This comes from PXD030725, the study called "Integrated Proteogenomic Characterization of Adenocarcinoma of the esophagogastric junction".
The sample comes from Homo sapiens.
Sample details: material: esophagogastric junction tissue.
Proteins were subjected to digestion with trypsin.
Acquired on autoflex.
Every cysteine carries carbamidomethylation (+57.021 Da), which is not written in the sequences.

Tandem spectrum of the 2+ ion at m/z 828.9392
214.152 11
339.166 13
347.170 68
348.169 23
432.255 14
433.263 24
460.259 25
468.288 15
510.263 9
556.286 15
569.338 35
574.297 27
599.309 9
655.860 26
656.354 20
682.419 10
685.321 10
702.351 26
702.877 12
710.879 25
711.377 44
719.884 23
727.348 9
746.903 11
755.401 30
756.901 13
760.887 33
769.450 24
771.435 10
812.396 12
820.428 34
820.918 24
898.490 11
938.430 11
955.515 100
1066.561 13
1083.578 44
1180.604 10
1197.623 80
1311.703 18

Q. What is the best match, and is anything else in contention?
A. FAQINQGESITHALK (prob. 99%)

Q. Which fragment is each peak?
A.
- 347.170: b3
- 432.255: a4
- 460.259: b4
- 468.288: y4
- 556.286: b5-18
- 569.338: y5
- 574.297: b5
- 599.309: y11^2+
- 655.860: y12^2+
- 682.419: y6
- 685.321: b6-17
- 702.351: b6
- 710.879: y13-18^2+
- 711.377: y13-17^2+
- 719.884: y13^2+
- 746.903: y14-17^2+
- 755.401: y14^2+
- 769.450: y7
- 820.428: p-17^2+
- 898.490: y8
- 955.515: y9
- 1066.561: y10-17
- 1083.578: y10
- 1180.604: y11-17
- 1197.623: y11

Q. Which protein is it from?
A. Adenylyl cyclase-associated protein 1 (CAP1, Q01518), residues 258 to 272.

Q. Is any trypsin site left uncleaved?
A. Missed sites: 0.

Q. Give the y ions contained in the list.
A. y4, y5, y6, y7, y8, y9, y10, y11, y12, y13 and y14.